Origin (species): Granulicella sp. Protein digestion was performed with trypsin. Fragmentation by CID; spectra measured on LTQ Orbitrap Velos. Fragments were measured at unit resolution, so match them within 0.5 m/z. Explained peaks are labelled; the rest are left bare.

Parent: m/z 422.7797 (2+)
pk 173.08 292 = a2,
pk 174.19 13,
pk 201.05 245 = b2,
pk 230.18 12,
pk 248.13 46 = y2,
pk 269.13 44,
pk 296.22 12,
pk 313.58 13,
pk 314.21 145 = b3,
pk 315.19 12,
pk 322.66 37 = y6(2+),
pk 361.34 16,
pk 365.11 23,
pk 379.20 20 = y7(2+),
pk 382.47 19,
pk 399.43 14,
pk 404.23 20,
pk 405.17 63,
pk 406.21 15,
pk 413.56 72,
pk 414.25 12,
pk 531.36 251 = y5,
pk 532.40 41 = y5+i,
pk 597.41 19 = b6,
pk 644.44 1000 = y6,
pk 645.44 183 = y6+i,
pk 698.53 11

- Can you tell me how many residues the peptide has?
  8 residues long.

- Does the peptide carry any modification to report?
  Modifications to report: none.

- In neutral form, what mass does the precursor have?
  It is 843.545 Da, since (m/z − 1.00728) × 2 gives that value.

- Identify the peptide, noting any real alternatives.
  SLLLGITK (very strong, 99%)